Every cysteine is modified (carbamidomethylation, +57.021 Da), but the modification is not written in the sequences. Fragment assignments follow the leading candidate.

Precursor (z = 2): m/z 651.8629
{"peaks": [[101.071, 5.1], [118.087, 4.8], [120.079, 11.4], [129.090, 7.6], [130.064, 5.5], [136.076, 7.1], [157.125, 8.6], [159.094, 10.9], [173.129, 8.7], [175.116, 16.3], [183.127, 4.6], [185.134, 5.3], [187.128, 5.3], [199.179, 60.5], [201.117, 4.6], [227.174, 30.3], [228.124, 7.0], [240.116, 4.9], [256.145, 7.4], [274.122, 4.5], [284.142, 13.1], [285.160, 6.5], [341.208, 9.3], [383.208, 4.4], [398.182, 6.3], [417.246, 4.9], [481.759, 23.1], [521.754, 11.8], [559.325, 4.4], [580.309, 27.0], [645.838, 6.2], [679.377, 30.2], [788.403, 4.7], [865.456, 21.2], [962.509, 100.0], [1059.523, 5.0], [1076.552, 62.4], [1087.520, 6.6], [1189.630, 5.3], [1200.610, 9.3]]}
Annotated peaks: 417.246 (y3+ +LER) | 580.309 (y4+ +Y) | 679.377 (y5+ +V) | 865.456 (y6+ +W) | 962.509 (y7+ +P) | 481.759 (y7++) | 1076.552 (y8+ +N) | 1189.630 (y9+ +I) | 227.174 (b2+ +II) | 1059.523 (y8-NH3+) | 199.179 (a2+) | 256.145 (int. PW-CO) | 284.142 (int. PW) | 383.208 (int. PWV) | 398.182 (int. NPW) | 788.403 (int. PWVYLE) | 136.076 (imm(Y)) | 159.094 (imm(W))
Leading candidate: IINPWVYLER - 99%
Formula: C63H95N15O15
Calculated monoisotopic mass: 1301.7132 Da
Explained intensity: 73%
Precursor neutral mass: 1301.711 Da

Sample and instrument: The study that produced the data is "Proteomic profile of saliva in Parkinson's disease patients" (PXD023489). Origin (species): Homo sapiens. Conditions of this sample: material: saliva. Cleavage enzyme: trypsin. Measurements were performed with Q Exactive as the instrument.